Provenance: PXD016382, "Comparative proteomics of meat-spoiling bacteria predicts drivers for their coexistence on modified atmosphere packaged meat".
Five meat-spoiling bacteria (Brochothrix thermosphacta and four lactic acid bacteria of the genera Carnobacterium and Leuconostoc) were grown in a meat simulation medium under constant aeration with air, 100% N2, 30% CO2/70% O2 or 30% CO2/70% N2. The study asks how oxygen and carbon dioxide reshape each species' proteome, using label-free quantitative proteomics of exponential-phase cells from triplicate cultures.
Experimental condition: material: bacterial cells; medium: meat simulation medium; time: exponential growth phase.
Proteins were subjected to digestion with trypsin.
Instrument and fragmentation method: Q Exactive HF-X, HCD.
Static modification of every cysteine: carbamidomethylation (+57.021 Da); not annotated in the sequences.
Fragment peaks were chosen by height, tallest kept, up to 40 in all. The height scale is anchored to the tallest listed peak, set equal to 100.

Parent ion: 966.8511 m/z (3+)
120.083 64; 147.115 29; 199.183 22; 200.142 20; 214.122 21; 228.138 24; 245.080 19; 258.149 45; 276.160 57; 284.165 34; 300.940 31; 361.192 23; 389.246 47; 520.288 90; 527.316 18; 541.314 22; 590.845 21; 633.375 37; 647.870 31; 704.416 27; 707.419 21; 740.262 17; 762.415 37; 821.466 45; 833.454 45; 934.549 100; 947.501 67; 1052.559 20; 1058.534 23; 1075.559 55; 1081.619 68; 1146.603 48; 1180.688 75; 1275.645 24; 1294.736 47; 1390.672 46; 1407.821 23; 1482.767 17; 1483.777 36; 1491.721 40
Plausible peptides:
1. ILTEHLNIFVNLTDEAQNAEIMIEK, 99%
Elemental formula: C128H208N32O42S
Calculated monoisotopic mass: 2897.4845 Da
Matched intensity: 89%
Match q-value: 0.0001
From protein: DNA-directed RNA polymerase subunit alpha (rpoA, A0A1D2KUK9)
Position in protein: 216-240
Order taken from the database: I1-L6
Peak labels: 147.115 y_1+; 276.160 y_2+; 389.246 y_3+; 520.288 y_4+; 633.375 y_5+; 762.415 y_6+; 833.454 y_7+; 947.501 y_8+; 1075.559 y_9+; 1146.603 y_10+; 1275.645 y_11+; 1390.672 y_12+; 1491.721 y_13+; 707.419 b_6+; 821.466 b_7+; 934.549 b_8+; 1081.619 b_9+; 541.314 b_9++; 1180.688 b_10+; 590.845 b_10++; 1294.736 b_11+; 647.870 b_11++; 1407.821 b_12+; 704.416 b_12++; 258.149 y_2-H2O+; 1058.534 y_9-NH3+; 199.183 a_2+; 200.142 internal LN-CO; 214.122 internal VN; 228.138 internal LN; 245.080 internal DE; 361.192 internal FVN; 120.083 immonium F